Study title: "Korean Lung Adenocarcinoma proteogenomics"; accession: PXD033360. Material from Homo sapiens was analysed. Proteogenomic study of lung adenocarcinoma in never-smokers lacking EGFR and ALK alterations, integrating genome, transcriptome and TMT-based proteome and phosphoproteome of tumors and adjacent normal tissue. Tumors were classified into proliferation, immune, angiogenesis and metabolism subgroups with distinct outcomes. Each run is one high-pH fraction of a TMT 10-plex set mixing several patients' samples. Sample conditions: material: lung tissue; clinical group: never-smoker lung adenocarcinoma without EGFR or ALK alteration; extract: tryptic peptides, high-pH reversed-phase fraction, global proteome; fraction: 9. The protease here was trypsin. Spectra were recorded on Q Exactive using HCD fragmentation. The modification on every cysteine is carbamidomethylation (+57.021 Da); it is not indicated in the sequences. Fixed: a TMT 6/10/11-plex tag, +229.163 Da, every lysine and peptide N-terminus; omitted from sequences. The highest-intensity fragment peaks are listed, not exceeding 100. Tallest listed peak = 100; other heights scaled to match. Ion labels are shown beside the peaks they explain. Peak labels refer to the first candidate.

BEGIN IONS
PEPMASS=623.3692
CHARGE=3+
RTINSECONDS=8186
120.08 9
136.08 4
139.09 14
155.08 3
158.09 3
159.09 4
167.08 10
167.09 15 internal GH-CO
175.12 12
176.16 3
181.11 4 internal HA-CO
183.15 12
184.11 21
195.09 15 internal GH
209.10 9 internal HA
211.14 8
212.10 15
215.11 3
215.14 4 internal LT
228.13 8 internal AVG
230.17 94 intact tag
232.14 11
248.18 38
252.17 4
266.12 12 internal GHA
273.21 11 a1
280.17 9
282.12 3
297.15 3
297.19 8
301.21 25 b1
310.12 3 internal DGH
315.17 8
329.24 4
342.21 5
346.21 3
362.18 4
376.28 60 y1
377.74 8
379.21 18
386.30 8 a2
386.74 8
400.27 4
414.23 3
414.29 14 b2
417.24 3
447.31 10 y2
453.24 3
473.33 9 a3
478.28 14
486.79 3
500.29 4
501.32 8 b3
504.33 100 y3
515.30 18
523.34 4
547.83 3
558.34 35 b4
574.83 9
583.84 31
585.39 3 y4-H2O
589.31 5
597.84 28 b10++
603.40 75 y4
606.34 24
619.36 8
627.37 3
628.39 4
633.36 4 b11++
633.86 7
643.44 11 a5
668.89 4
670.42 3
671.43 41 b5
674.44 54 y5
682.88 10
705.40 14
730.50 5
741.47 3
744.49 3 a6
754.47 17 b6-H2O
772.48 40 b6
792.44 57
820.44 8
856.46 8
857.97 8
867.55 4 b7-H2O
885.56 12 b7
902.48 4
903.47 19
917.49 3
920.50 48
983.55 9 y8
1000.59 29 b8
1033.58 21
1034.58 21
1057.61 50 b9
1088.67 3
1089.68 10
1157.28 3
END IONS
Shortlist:
1) AISGLTIDGHAVGAK (confident, 99%)
Molecular formula: C77[13C]8H144N20[15N]2O24
Calculated mass: 1867.0933 Da
Share of listed intensity explained: 56%
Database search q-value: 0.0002
Source protein: IgGFc-binding protein (FCGBP, Q9Y6R7)
Residues: 366-380
Organism: Homo sapiens
Order not shown by the fragments: none